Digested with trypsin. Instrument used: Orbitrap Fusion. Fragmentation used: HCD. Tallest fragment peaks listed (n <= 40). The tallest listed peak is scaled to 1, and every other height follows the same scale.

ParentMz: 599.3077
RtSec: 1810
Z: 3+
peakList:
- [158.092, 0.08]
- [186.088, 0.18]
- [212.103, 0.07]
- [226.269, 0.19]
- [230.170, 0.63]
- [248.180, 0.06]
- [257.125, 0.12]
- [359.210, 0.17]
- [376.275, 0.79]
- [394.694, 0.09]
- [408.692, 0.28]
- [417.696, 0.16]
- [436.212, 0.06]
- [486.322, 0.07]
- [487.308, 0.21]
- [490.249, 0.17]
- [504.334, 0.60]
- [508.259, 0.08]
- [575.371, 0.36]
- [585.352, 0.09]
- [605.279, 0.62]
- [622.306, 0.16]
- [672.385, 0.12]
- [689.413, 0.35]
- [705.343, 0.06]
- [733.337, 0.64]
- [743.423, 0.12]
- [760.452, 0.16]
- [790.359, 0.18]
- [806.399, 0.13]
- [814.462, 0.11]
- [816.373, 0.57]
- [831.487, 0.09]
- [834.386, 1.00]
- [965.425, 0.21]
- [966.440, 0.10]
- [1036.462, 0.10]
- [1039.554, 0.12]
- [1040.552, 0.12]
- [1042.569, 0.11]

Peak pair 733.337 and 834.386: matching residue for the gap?
Subtraction gives 101.049, which matches the residue mass of threonine (T) (101.048).

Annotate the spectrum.
y1 at 376.275, y2 at 504.334, y3 at 575.371, y4 at 689.413, y5 at 760.452, y6 at 831.487, b1 at 359.210, b2 at 490.249, b3 at 605.279, b4 at 733.337, b5 at 834.386, b6 at 965.425, b7 at 1036.462, y2-H2O at 486.322, y2-NH3 at 487.308, y4-NH3 at 672.385, y5-NH3 at 743.423, y6-NH3 at 814.462, b5-H2O at 816.373, a4 at 705.343, AN-CO internal at 158.092, AN internal at 186.088, AAN internal at 257.125, intact tag at 230.170

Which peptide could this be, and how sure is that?
(+229.16)-EMDQTMAANAQK(+229.16)
Estimated probability: 99%

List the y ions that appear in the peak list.
y1, y2, y3, y4, y5 and y6.

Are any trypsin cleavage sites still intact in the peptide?
No site was missed.

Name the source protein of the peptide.
UMP-CMP kinase (CMPK1, P30085), residues 75 to 86.